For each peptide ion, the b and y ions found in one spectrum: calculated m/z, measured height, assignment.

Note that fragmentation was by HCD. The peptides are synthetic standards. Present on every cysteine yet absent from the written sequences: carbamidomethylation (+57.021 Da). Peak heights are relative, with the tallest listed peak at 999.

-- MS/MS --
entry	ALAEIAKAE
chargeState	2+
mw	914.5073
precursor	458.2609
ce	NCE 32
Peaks
	148.060;70 y1+
	185.128;999 b2+
	219.098;60 y2+
	256.166;200 b3+
	266.160;20 y5++
	347.193;529 y3+
	385.208;320 b4+
	418.230;500 y4+
	498.292;10 b5+
	531.314;440 y5+
	660.356;240 y6+
	731.393;480 y7+
	768.461;20 b8+

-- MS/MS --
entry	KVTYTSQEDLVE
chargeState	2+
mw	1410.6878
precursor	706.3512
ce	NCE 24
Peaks
	148.060;400 y1+
	228.171;30 b2+
	247.129;599 y2+
	329.218;80 b3+
	360.213;30 y3+
	469.235;20 b8++
	475.240;20 y4+
	492.282;110 b4+
	526.748;450 b9++
	583.290;519 b10++
	593.329;130 b5+
	604.282;10 y5+
	632.825;190 b11++
	680.361;30 b6+
	808.420;60 b7+
	819.373;20 y7+
	920.421;30 y8+
	937.463;60 b8+
	1052.490;529 b9+
	1083.484;20 y9+
	1165.573;999 b10+
	1264.642;210 b11+

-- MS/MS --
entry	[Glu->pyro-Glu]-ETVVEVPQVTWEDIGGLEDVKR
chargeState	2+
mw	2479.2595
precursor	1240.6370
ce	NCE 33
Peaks
	175.119;110 y1+
	303.214;40 y2+
	312.155;150 b3+
	402.282;190 y3+
	411.224;999 b4+
	517.309;70 y4+
	540.266;599 b5+
	639.335;100 b6+
	646.352;30 y5+
	759.436;20 y6+
	808.918;30 y14++
	816.457;60 y7+
	864.446;10 b8+
	873.479;220 y8+
	921.473;400 y16++
	971.007;40 y17++
	986.563;250 y9+
	1035.529;10 y18++
	1101.590;110 y10+
	1230.632;130 y11+
	1416.712;160 y12+
	1517.759;300 y13+
	1616.828;90 y14+
	1744.886;30 y15+
	1841.939;649 y16+
	1941.008;20 y17+